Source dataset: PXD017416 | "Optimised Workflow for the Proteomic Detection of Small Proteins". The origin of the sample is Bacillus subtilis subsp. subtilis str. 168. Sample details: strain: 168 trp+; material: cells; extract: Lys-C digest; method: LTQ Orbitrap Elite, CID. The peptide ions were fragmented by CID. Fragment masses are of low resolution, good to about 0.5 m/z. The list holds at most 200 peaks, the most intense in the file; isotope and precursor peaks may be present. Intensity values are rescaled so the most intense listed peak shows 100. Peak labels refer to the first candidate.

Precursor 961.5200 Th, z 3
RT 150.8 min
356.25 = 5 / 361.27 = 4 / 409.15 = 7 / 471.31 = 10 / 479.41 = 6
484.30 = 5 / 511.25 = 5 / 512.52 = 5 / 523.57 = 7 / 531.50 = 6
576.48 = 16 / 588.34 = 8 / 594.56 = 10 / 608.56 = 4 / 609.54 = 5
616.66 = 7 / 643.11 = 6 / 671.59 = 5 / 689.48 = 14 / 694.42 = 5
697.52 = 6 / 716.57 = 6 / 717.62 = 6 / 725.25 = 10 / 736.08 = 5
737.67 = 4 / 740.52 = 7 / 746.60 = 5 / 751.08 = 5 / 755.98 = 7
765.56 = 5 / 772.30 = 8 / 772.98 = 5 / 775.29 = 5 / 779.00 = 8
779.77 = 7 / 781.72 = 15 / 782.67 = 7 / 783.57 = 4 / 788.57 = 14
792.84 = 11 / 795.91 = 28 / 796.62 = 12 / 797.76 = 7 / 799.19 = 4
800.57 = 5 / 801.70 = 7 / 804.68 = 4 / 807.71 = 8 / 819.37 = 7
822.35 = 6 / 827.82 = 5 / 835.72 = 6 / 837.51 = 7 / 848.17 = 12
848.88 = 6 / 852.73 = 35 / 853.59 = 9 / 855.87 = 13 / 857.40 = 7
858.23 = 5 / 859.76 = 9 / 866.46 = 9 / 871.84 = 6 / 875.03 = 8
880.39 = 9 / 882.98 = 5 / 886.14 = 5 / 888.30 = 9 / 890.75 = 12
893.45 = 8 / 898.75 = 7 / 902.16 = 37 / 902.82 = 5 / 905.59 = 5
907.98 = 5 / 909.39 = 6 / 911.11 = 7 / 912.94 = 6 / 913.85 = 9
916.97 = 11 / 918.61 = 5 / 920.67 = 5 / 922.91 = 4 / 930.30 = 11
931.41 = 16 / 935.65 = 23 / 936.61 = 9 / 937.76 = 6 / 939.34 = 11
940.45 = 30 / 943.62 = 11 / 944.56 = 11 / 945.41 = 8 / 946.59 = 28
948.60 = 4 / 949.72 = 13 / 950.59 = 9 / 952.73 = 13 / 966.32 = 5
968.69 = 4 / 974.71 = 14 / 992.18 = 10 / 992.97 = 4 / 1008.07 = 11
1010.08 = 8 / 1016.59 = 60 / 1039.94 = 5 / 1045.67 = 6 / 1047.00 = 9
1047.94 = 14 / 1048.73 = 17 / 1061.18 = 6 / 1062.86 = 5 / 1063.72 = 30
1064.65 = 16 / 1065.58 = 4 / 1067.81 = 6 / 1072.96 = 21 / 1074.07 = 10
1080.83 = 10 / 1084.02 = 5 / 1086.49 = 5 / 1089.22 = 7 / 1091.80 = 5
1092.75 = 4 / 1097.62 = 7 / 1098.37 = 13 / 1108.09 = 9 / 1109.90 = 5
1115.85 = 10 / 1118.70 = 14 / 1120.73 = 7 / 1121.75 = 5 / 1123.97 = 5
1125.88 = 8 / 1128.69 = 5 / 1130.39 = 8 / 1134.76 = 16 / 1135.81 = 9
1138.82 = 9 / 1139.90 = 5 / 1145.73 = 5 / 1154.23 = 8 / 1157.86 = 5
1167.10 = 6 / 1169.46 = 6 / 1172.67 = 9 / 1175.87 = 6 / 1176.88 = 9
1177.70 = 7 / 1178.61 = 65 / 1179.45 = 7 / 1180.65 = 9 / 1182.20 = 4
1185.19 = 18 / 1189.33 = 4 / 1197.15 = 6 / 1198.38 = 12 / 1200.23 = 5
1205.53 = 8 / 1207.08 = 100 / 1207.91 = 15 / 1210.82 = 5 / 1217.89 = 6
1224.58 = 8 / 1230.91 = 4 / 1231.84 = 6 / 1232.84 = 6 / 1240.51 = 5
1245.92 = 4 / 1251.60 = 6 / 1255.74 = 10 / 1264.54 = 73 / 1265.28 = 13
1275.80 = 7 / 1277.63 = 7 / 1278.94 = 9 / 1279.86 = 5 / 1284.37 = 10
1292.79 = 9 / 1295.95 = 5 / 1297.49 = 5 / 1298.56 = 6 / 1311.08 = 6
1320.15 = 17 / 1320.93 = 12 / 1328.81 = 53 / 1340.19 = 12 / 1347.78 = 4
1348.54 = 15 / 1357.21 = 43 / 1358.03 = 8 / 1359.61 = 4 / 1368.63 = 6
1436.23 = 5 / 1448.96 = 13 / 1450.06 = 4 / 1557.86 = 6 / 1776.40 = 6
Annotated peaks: [(1207.08, "y22++"), (1264.54, "y23++"), (1178.61, "y21++"), (1357.21, "y25++"), (902.16, "y16++"), (852.73, "y15++"), (1063.72, "y9"), (795.91, "y14++"), (935.65, "y8"), (1072.96, "y19++"), (576.48, "y5"), (1064.65, "y9 isotope"), (1134.76, "y10"), (974.71, "b18++"), (788.57, "y7"), (689.48, "y6"), (1448.96, "b13"), (725.25, "b13++"), (471.31, "b4"), (936.61, "y8 isotope"), (1135.81, "y10 isotope"), (1292.79, "b12"), (1154.23, "b21++"), (1045.67, "y9-H2O"), (356.25, "b3"), (1450.06, "b13 isotope"), (361.27, "y3"), (948.60, "b9-NH3")]
Proposed peptides:
  (+57.02)-IGQDGPNLLDVIRNGEAQFVINTLTK (confidence 60%)
  anything else (confidence 40%)